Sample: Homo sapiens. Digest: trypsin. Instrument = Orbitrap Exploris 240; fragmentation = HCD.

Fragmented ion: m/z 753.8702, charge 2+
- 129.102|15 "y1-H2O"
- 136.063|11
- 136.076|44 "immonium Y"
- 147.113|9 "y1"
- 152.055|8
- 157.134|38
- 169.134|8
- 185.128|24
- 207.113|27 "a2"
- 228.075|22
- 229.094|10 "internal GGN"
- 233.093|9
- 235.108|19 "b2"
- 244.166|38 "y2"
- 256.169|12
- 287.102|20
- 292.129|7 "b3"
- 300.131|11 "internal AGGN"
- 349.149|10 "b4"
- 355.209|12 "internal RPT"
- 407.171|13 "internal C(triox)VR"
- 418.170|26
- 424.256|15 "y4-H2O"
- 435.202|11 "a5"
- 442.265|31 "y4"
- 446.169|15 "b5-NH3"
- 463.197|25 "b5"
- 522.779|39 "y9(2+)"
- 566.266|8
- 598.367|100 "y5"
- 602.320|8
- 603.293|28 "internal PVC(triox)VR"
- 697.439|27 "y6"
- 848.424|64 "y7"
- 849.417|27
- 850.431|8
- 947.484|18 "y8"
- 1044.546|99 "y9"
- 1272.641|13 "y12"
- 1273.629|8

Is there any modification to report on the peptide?
Yes, it has trioxidation on C8.

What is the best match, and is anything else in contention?
YAGGNPVC(triox)VRPTPK
Confidence: strong